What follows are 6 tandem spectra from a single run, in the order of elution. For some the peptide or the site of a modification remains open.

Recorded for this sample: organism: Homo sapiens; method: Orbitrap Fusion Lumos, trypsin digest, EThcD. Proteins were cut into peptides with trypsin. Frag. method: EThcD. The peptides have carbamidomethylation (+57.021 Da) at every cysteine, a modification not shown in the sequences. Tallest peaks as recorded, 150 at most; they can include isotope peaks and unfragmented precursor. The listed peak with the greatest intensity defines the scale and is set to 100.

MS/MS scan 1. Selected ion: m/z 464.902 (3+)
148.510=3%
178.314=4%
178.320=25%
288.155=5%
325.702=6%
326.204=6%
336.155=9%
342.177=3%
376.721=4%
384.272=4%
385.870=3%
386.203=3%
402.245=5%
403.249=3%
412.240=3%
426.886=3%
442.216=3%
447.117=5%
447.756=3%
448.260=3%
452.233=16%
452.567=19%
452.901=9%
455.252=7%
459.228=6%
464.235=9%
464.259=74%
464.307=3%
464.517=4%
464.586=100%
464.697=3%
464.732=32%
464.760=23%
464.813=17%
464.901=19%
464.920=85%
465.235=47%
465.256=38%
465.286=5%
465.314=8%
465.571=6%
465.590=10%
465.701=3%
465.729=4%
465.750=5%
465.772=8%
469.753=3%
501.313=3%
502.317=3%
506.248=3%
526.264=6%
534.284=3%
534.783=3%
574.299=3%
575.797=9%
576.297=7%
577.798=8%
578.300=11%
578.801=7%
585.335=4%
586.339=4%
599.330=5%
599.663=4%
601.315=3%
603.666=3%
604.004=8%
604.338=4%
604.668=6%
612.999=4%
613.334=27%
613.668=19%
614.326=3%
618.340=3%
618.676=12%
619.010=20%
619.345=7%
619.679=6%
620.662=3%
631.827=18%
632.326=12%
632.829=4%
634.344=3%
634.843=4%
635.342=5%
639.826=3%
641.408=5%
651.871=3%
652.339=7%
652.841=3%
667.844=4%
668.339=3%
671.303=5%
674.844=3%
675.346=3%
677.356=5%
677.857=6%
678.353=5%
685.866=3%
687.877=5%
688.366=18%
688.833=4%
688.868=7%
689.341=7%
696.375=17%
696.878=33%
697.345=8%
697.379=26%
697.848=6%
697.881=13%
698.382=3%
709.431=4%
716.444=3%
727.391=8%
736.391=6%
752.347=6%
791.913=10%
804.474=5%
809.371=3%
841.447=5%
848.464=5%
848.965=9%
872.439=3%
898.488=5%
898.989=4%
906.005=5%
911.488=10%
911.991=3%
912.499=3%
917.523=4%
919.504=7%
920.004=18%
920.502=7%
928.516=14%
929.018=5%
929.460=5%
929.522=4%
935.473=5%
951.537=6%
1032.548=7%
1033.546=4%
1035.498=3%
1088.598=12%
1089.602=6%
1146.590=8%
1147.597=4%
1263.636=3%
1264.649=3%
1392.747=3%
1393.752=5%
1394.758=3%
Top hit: GGQVYYLHNDVK (prob. 90%)
Observed mass: 1391.684 Da
Labelled peaks: 342.177 = b(4)+, 426.886 = y(10)+++, 459.228 = z(4)+, 464.901 = precursor+++, 526.264 = y(8)++, 575.797 = y(9)++, 576.297 = y(9)++ isotope, 639.826 = y(10)++, 872.439 = z(7)+, 935.473 = c(8)+, 1035.498 = z(8)+, 1263.636 = z(10)+H+, 1264.649 = z(10)+H+ isotope

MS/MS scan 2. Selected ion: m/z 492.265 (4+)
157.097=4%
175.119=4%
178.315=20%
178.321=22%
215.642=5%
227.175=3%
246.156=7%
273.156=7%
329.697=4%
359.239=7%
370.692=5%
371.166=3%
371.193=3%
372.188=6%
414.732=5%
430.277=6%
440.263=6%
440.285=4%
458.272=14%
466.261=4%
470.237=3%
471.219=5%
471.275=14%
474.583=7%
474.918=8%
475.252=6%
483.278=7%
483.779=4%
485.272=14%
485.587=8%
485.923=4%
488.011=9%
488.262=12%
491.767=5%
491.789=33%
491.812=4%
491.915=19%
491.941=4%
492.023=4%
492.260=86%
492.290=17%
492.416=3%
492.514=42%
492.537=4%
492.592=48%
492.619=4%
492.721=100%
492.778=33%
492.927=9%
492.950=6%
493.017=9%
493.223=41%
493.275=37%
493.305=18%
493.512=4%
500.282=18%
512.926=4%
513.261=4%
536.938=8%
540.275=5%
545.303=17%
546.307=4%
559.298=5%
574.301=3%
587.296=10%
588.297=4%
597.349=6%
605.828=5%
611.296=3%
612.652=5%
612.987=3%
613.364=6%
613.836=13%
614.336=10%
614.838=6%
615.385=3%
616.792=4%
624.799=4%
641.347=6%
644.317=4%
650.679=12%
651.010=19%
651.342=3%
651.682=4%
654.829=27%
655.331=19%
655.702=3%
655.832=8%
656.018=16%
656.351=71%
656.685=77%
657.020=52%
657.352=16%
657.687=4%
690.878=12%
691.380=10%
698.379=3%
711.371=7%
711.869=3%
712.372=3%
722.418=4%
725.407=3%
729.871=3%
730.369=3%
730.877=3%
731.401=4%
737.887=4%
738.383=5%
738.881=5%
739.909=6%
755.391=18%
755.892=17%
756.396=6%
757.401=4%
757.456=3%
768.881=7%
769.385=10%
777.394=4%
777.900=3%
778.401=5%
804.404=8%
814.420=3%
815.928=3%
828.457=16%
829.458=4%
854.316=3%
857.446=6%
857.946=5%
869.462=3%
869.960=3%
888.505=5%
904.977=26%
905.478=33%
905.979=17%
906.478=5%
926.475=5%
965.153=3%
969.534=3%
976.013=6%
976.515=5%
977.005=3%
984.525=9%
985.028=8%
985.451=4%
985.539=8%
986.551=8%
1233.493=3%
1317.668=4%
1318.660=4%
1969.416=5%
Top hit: VHTMTGIGQHFVIDAIAR (prob. 99%)
Observed mass: 1965.031 Da
Labelled peaks: 175.119 = y(1)+, 215.642 = y(4)++, 246.156 = y(2)+, 273.156 = y(5)++, 329.697 = y(6)++, 359.239 = y(3)+, 370.692 = b(7)++, 371.193 = DAIA internal, 430.277 = y(4)+, 466.261 = y(13)+++, 474.583 = b(13)+++, 474.918 = b(13)+++ isotope, 475.252 = FVID internal, 488.011 = precursor-NH3++++, 488.262 = precursor-NH3++++ isotope, 492.260 = precursor++++, 492.514 = precursor++++ isotope, 512.926 = b(14)+++, 513.261 = b(14)+++ isotope, 540.275 = c(10)++, 545.303 = y(5)+, 546.307 = y(5)+ isotope, 574.301 = b(16)+++, 587.296 = c(5)+, 588.297 = c(5)+ isotope, 605.828 = z(11)++, 613.836 = y(11)++, 614.336 = y(11)++ isotope, 614.838 = y(11)++ 2nd isotope, 656.018 = precursor+++, 690.878 = z(13)++, 691.380 = z(13)++ isotope, 711.371 = b(13)++, 711.869 = b(13)++ isotope, 712.372 = b(13)++ 2nd isotope, 756.396 = c(7)-H+, 757.401 = c(7)-H+ isotope, 757.456 = y(7)+, 768.881 = b(14)++, 769.385 = b(14)++ isotope, 777.394 = c(14)++, 777.900 = c(14)++ isotope, 778.401 = c(14)++ 2nd isotope, 804.404 = b(15)++, 814.420 = c(8)+, 857.446 = z(16)++, 857.946 = z(16)++ isotope, 869.462 = c(16)++, 869.960 = c(16)++ isotope, 888.505 = z(8)+, 904.977 = c(17)++, 905.478 = c(17)++ isotope, 905.979 = c(17)++ 2nd isotope, 906.478 = c(17)++ 3rd isotope

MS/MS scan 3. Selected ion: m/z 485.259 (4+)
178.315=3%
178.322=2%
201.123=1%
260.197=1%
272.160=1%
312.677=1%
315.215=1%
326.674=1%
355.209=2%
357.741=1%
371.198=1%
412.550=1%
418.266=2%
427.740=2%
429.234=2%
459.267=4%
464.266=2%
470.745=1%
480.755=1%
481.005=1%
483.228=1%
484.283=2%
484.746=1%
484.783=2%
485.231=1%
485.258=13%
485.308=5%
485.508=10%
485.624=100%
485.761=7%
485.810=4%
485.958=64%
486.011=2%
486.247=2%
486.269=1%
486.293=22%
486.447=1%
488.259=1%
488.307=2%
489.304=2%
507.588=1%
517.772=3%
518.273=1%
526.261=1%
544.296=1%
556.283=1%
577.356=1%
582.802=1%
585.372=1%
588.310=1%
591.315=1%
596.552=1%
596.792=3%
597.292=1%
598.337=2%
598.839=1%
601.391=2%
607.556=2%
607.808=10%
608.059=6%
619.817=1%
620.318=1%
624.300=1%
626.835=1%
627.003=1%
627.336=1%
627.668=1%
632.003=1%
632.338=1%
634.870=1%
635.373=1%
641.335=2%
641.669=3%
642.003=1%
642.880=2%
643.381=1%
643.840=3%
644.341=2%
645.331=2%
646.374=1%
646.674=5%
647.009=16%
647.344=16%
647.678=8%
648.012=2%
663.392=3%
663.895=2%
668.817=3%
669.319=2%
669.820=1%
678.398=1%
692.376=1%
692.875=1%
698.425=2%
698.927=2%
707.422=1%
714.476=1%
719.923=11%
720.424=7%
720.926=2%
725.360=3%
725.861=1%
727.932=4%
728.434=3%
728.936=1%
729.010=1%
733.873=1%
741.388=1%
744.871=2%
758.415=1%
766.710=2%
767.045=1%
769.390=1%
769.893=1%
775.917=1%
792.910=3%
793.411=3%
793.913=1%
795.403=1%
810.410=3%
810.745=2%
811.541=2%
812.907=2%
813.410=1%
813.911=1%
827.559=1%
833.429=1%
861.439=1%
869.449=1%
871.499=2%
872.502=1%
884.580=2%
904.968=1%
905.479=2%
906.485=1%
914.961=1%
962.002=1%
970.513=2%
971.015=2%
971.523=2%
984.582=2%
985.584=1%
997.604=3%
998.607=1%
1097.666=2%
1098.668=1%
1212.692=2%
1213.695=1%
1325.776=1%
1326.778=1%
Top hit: SLHNSIIDHGFDIASLAK (prob. 99%)
Observed mass: 1937.007 Da
Labelled peaks: 201.123 = b(2)+, 272.160 = IAS internal, 315.215 = z(3)+, 326.674 = b(6)++, 355.209 = c(3)+, 418.266 = y(4)+, 429.234 = SIID internal, 480.755 = precursor-H2O++++, 481.005 = precursor-NH3++++, 485.258 = precursor++++, 485.508 = precursor++++ isotope, 485.761 = precursor++++ 2nd isotope, 486.011 = precursor++++ 3rd isotope, 489.304 = y(5)+, 507.588 = b(14)+++, 517.772 = c(9)++, 518.273 = c(9)++ isotope, 556.283 = c(5)+, 619.817 = c(11)++, 620.318 = c(11)++ isotope, 646.674 = precursor+++, 668.817 = b(12)++, 669.319 = b(12)++ isotope, 669.820 = b(12)++ 2nd isotope, 692.376 = z(13)++, 692.875 = z(13)++ isotope, 725.360 = b(13)++, 725.861 = b(13)++ isotope, 733.873 = c(13)++, 769.390 = c(14)++, 769.893 = c(14)++ isotope, 792.910 = z(15)++, 793.411 = z(15)++ isotope, 793.913 = z(15)++ 2nd isotope, 812.907 = c(15)++, 813.410 = c(15)++ isotope, 813.911 = c(15)++ 2nd isotope, 861.439 = z(16)++, 869.449 = y(16)++, 904.968 = c(17)++, 905.479 = z(9)+, 906.485 = z(9)+ isotope

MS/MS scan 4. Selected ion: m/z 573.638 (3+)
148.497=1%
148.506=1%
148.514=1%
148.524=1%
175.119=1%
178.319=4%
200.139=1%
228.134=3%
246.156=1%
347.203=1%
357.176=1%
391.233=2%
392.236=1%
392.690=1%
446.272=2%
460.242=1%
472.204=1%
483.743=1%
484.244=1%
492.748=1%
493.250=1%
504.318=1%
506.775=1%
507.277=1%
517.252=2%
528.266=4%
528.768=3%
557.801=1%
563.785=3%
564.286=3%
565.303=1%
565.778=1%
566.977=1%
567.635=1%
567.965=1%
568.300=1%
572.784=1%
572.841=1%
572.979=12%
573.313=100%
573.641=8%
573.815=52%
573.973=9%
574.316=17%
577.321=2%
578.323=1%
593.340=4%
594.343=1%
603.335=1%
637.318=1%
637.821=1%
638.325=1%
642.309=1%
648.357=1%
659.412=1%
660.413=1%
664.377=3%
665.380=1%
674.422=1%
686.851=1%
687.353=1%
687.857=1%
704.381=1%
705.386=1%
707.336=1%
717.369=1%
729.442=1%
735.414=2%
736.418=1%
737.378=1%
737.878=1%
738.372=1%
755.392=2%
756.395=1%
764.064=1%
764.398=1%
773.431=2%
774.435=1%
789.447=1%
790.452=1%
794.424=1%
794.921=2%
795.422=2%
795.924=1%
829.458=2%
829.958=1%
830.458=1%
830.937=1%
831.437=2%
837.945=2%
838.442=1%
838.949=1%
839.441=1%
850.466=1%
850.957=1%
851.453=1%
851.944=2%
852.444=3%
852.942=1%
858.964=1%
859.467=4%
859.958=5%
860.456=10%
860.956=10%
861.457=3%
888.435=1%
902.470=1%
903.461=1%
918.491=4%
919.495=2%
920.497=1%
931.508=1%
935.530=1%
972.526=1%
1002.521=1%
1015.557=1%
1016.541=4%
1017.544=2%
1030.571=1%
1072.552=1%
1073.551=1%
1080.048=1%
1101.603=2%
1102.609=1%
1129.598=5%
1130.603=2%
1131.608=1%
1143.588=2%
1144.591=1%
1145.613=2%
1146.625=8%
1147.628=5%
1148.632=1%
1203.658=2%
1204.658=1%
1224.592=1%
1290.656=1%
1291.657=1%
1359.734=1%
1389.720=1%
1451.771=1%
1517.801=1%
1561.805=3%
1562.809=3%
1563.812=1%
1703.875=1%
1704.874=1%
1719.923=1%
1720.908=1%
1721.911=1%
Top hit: NHFTNVASLAAFVTAR (prob. 99%)
Observed mass: 1717.892 Da
Labelled peaks: 175.119 = y(1)+, 246.156 = y(2)+, 347.203 = y(3)+, 392.690 = b(7)++, 446.272 = y(4)+, 483.743 = b(9)-H2O++, 484.244 = b(9)-H2O++ isotope, 492.748 = b(9)++, 493.250 = b(9)++ isotope, 517.252 = c(4)+, 528.266 = b(10)++, 528.768 = b(10)++ isotope, 563.785 = b(11)++, 564.286 = b(11)++ isotope, 567.635 = precursor-H2O+++, 567.965 = precursor-NH3+++, 568.300 = precursor-NH3+++ isotope, 577.321 = z(5)+, 578.323 = z(5)+ isotope, 593.340 = y(5)+, 594.343 = y(5)+ isotope, 637.318 = b(12)++, 637.821 = b(12)++ isotope, 638.325 = b(12)++ 2nd isotope, 648.357 = z(6)+, 664.377 = y(6)+, 665.380 = y(6)+ isotope, 686.851 = b(13)++, 687.353 = b(13)++ isotope, 687.857 = b(13)++ 2nd isotope, 735.414 = y(7)+, 736.418 = y(7)+ isotope, 737.378 = b(14)++, 737.878 = b(14)++ isotope, 794.424 = y(15)-NH3++, 794.921 = z(15)++, 795.422 = z(15)++ isotope, 795.924 = z(15)++ 2nd isotope, 888.435 = c(8)+, 935.530 = y(9)+, 1072.552 = c(10)+, 1073.551 = c(10)+ isotope, 1143.588 = c(11)+, 1144.591 = c(11)+ isotope, 1203.658 = z(12)+, 1204.658 = z(12)+ isotope, 1290.656 = c(12)+, 1291.657 = c(12)+ isotope, 1389.720 = c(13)+, 1451.771 = z(14)+, 1561.805 = c(15)+, 1562.809 = c(15)+ isotope, 1563.812 = c(15)+ 2nd isotope
Probably co-isolated: NLEDGLLPFK, charge 2, m/z 573.31; its peaks: 228.134 = b(2)+, 357.176 = b(3)+, 391.233 = y(3)+, 472.204 = b(4)+, 504.318 = y(4)+, 642.309 = b(6)+, 674.422 = y(6)+, 755.392 = b(7)+, 789.447 = y(7)+, 852.444 = b(8)+, 918.491 = y(8)+

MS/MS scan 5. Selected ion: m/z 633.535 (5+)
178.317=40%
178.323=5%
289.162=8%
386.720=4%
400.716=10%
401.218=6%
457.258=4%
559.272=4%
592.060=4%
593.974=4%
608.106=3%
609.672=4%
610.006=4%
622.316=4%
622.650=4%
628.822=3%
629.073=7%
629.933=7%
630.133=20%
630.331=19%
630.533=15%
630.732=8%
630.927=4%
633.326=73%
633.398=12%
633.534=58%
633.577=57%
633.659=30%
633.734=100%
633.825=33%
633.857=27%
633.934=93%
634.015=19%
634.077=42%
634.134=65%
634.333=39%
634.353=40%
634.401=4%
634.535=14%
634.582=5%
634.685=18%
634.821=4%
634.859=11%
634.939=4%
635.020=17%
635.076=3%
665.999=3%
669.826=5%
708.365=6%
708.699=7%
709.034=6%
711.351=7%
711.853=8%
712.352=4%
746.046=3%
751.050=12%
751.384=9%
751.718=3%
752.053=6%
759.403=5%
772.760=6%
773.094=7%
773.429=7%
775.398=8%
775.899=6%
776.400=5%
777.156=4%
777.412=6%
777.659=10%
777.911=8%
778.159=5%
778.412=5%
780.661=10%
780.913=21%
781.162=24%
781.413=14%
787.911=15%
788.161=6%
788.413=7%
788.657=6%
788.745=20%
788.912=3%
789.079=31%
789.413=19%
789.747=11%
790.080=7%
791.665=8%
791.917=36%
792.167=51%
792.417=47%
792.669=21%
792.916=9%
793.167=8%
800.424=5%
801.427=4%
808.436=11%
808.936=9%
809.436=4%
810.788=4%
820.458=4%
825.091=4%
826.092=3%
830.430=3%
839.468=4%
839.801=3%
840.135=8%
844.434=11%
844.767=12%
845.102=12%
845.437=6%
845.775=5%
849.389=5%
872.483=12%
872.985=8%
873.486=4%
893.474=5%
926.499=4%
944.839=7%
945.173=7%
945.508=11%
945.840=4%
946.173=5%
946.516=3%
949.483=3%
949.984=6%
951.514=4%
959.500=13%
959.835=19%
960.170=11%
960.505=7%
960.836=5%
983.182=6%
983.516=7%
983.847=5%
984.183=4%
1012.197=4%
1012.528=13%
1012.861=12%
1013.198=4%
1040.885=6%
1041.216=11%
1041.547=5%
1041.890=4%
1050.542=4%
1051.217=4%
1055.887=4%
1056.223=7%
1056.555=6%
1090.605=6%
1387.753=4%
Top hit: DRTINTVLQLESEVKVPAAPHLSCVGDSK (prob. 75%); or DRTLNTVLQLESEVKVPAAPHLSCVGDSK (prob. 25%)
Observed mass: 3162.639 Da
Labelled peaks for the first candidate: 289.162 = c(2)+, 400.716 = b(7)++, 401.218 = b(7)++ isotope, 457.258 = b(8)++, 622.316 = z(18)+++, 622.650 = z(18)+++ isotope, 629.933 = precursor-H2O^5, 630.133 = precursor-NH3^5, 630.331 = precursor-NH3^5 isotope, 630.533 = precursor-NH3^5 2nd isotope, 630.732 = precursor-NH3^5 3rd isotope, 633.534 = precursor^5, 633.734 = precursor^5 isotope, 633.934 = precursor^5 2nd isotope, 634.134 = precursor^5 3rd isotope, 669.826 = y(13)++, 708.365 = y(20)+++, 708.699 = y(20)+++ isotope, 709.034 = y(20)+++ 2nd isotope, 711.351 = z(14)++, 711.853 = z(14)++ isotope, 712.352 = z(14)++ 2nd isotope, 751.050 = y(21)+++, 751.384 = y(21)+++ isotope, 751.718 = y(21)+++ 2nd isotope, 752.053 = y(21)+++ 3rd isotope, 772.760 = c(21)+++, 773.094 = c(21)+++ isotope, 773.429 = c(21)+++ 2nd isotope, 775.398 = z(15)++, 775.899 = z(15)++ isotope, 776.400 = z(15)++ 2nd isotope, 791.665 = precursor++++, 800.424 = b(7)+, 801.427 = b(7)+ isotope, 808.436 = c(14)++, 808.936 = c(14)++ isotope, 809.436 = c(14)++ 2nd isotope, 839.468 = c(23)+++, 839.801 = c(23)+++ isotope, 840.135 = c(23)+++ 2nd isotope, 849.389 = z(8)+, 872.483 = c(15)++, 872.985 = c(15)++ isotope, 873.486 = c(15)++ 2nd isotope, 944.839 = c(26)+++, 945.173 = c(26)+++ isotope, 945.508 = c(26)+++ 2nd isotope, 945.840 = c(26)+++ 3rd isotope, 959.500 = z(27)+++, 959.835 = z(27)+++ isotope, 960.170 = z(27)+++ 2nd isotope, 960.505 = z(27)+++ 3rd isotope, 983.182 = c(27)+++, 983.516 = c(27)+++ isotope, 983.847 = c(27)+++ 2nd isotope, 984.183 = c(27)+++ 3rd isotope, 1012.197 = c(28)+++, 1012.528 = c(28)+++ isotope, 1012.861 = c(28)+++ 2nd isotope, 1013.198 = c(28)+++ 3rd isotope, 1387.753 = c(12)+

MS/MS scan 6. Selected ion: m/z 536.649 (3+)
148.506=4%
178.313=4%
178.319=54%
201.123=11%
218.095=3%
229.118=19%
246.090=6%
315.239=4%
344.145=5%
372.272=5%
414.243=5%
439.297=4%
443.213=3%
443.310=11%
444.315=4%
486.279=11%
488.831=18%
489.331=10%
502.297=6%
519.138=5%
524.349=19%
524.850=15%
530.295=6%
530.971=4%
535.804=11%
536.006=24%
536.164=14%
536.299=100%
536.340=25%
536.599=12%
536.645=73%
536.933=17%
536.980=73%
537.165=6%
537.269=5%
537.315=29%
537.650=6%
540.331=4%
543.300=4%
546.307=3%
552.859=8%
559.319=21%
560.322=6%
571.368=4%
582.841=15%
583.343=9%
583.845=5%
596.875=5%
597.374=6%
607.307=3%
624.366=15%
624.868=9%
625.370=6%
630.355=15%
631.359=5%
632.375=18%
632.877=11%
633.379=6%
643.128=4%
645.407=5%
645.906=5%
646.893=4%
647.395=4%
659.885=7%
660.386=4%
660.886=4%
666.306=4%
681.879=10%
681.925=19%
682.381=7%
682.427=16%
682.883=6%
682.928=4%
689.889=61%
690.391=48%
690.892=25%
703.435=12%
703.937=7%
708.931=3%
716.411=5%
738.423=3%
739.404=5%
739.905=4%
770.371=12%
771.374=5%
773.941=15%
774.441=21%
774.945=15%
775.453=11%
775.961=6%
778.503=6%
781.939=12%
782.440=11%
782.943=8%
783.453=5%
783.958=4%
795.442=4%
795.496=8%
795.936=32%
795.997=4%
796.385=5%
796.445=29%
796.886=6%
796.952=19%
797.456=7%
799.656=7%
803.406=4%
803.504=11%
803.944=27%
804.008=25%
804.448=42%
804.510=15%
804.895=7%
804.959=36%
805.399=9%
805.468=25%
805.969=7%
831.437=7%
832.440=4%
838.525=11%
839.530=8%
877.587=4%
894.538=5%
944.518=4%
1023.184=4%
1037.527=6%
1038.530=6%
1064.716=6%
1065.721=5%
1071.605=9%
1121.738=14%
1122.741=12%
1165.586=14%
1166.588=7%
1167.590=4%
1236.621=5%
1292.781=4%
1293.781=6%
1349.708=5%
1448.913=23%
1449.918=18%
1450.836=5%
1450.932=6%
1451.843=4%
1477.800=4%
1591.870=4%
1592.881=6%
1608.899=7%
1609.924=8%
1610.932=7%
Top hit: NMGLLGLDLLPPAKR (prob. 90%)
Observed mass: 1606.925 Da
Labelled peaks: 218.095 = a(2)+, 246.090 = b(2)+, 530.971 = precursor-NH3+++, 536.645 = precursor+++, 536.980 = precursor+++ isotope, 537.315 = precursor+++ 2nd isotope, 537.650 = precursor+++ 3rd isotope, 540.331 = y(10)++, 546.307 = c(5)+, 596.875 = y(11)++, 597.374 = y(11)++ isotope, 645.407 = z(12)++, 645.906 = z(12)++ isotope, 681.925 = y(13)++, 682.427 = y(13)++ isotope, 682.928 = y(13)++ 2nd isotope, 716.411 = c(7)+, 831.437 = c(8)+, 832.440 = c(8)+ isotope, 894.538 = z(8)+H+, 944.518 = c(9)+, 1450.836 = c(14)+, 1451.843 = c(14)+ isotope